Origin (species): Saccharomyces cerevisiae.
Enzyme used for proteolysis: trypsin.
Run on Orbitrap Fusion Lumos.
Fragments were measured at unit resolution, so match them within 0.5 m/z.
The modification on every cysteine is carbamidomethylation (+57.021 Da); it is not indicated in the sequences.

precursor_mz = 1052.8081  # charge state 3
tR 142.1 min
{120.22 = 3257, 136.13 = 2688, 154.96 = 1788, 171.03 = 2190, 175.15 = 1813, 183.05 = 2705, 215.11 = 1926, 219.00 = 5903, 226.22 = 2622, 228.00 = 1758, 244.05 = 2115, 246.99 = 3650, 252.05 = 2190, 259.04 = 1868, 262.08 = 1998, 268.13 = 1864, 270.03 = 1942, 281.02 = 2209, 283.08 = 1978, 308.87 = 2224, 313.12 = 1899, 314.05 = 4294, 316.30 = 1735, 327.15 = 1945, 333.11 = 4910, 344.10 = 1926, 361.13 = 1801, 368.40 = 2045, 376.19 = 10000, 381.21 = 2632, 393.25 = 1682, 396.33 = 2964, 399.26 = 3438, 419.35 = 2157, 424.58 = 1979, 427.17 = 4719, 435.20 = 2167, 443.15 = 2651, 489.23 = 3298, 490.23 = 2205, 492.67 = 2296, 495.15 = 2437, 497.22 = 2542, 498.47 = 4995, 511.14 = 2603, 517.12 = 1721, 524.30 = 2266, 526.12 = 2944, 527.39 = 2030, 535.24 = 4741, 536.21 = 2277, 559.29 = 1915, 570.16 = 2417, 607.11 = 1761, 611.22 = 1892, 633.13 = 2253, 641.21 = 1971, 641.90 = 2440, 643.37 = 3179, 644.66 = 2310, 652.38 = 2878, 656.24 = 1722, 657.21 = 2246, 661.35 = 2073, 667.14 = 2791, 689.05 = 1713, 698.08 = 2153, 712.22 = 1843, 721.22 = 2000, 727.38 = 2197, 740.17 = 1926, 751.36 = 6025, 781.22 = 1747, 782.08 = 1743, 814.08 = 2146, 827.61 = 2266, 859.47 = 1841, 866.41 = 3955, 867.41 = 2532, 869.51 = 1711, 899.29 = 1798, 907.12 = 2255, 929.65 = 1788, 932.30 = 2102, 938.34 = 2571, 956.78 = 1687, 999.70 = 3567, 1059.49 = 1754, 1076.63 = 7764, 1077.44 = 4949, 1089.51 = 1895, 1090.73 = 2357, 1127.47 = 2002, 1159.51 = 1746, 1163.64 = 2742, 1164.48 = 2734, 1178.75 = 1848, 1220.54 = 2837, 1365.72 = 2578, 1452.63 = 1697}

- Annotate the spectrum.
  376.19: b3, 1076.63: y10, 751.36: y7, 219.00: a2, 1077.44: y10 isotope, 333.11: y3, 535.24: y5, 866.41: y8, 246.99: b2, 489.23: b4, 652.38: b5, 1163.64: y11, 136.13: imm(Y), 1365.72: y13, 867.41: y8 isotope, 536.21: y5 isotope, 262.08: y2, 1089.51: b20^2, 175.15: y1, 1059.49: y10-17, 1159.51: b10-18, 1452.63: y14

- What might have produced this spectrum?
  DMELYPSELVLNGQDSSDSPLDTDSDASR
Reliability: very high

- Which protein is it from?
  ADP-ribosylation factor GTPase-activating protein GLO3 (GLO3, P38682), residues 135 to 163.

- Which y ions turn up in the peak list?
  y1, y2, y3, y5, y7, y8, y10, y11, y13 and y14.